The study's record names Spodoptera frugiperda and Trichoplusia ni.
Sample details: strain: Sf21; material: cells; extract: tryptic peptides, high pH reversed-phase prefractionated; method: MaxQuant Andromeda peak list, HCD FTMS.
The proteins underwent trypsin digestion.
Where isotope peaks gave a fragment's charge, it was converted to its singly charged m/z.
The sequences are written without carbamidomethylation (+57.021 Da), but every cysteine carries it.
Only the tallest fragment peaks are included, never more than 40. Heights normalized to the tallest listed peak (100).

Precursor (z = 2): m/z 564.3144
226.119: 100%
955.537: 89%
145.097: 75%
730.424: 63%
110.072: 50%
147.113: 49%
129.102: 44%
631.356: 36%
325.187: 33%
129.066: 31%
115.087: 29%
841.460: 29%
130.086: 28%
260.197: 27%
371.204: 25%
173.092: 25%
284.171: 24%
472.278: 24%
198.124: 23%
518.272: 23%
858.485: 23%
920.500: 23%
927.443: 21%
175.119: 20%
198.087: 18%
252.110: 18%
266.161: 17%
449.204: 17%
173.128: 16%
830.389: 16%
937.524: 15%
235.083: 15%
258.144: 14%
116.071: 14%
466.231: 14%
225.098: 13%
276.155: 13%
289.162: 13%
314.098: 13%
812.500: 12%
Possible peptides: {"TAPQVLFSHK": "99%"}
PTMs: none | Error: +0.7 ppm | Explained intensity: 68% | Backbone bonds with an ion: 8 of 9 | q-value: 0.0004 | Observed mass: 1126.614 Da | Specificity: one end was not made by the enzyme | Order taken from the database: T1-A2
Assigned peaks:
ion	m/z
y1	147.113
y2	284.171
y3	371.204
y4	518.272
y5	631.356
y6	730.424
y7	858.485
y8	955.537
b2	173.092
y1-H2O	129.102
y1-NH3	130.086
y2-H2O	266.161
y7-NH3	841.460
y8-H2O	937.524
a2	145.097
internal PQ-CO	198.124
internal SH	225.098
internal PQ	226.119
internal PQV	325.187
immonium H	110.072